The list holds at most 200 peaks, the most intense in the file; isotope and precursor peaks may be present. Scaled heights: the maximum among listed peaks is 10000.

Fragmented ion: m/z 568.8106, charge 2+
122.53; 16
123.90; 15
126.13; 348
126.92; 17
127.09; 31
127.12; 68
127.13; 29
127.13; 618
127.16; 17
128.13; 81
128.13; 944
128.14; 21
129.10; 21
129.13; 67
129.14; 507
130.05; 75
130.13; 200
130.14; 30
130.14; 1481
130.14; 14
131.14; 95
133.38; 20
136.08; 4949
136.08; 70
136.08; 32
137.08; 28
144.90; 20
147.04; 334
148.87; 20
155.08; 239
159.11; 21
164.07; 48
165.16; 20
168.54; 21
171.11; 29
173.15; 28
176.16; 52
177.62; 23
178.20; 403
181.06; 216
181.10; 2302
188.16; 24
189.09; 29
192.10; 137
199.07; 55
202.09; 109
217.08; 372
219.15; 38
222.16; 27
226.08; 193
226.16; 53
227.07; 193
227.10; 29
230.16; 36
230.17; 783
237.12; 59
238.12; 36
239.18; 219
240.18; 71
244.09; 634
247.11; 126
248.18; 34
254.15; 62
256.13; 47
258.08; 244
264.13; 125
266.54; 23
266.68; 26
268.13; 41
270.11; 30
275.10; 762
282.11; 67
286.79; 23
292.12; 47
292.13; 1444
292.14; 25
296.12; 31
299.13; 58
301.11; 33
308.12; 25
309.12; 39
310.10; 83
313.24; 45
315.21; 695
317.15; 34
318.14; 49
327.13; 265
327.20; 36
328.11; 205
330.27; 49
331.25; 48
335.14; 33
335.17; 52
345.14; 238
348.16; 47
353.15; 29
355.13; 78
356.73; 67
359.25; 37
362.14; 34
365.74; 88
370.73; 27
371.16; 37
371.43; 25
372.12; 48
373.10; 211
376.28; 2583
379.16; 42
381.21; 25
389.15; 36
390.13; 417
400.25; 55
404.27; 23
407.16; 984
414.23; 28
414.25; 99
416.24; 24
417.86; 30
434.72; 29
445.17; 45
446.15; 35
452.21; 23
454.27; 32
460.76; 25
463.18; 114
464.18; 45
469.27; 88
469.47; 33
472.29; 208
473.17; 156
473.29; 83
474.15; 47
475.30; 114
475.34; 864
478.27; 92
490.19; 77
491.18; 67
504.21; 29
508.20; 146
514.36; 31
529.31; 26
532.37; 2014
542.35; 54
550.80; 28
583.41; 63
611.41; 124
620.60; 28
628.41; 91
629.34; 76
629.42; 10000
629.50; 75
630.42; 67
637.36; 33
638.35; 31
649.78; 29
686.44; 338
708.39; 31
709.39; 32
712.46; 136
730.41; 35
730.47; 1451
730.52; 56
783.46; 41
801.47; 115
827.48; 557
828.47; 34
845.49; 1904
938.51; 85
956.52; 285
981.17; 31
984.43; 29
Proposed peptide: YQDTPGVK[TMT6plex] [very strong]
Mods: a TMT 6/10/11-plex tag on K8
Molecular formula: C48[13C]4H82N11[15N]O16
Monoisotopic mass: 1135.6076 Da
Bonds covered: 6 of 7
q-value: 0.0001
From protein: ATP-citrate synthase (Acly, Q91V92)
Location: 694-701
Protein's organism: Mus musculus
Observed mass: 1135.607 Da
Stretches of unproven order: Y1-Q2
Peaks accounted for:
reporter ion	126.13
int(PG-CO)	127.09
reporter ion	127.12
reporter ion	127.13
reporter ion	127.13
reporter ion	128.13
reporter ion	128.13
reporter ion	128.14
reporter ion	129.13
reporter ion	129.14
reporter ion	130.13
reporter ion	130.14
reporter ion	130.14
reporter ion	130.14
reporter ion	131.14
immonium Y	136.08
immonium Y M+1	137.08
int(PG)	155.08
int(DT-CO)	189.09
int(DT-H2O)	199.07
int(DT)	217.08
intact tag	230.17
int(TPG-H2O)	238.12
int(QD)	244.09
int(PGV)	254.15
int(TPG)	256.13
a2	264.13
b2-NH3	275.10
b2	292.13
y4^2+	315.21
int(QDT-H2O)	327.13
int(QDT)	345.14
y5-H2O^2+	356.73
y1-NH3	359.25
y5^2+	365.74
int(DTPG)	371.16
y1	376.28
a3	379.16
b3-H2O	389.15
b3-NH3	390.13
b3	407.16
y6-H2O^2+	414.25
y2	475.34
y7-H2O^2+	478.27
b4-H2O	490.19
b4-NH3	491.18
b4	508.20
y3-H2O	514.36
y3	532.37
y4-H2O	611.41
y4	629.42
y4 M+1	630.42
y5-H2O	712.46
y5	730.47
y6-H2O	827.48
y6-NH3	828.47
y6	845.49
y7-NH3	956.52

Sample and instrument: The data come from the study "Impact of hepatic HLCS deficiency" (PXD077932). Organism(s): Mus musculus. Recorded for this sample: run type: fraction series; material: liver; genotype: Hlcs floxed; time: 24 h fasted; tmt mix: eGFP-injected control and iCre-injected Hlcs liver knockout; fraction: 6. Peptides were generated by digestion with trypsin. Data were collected with HCD fragmentation on Orbitrap Fusion Lumos.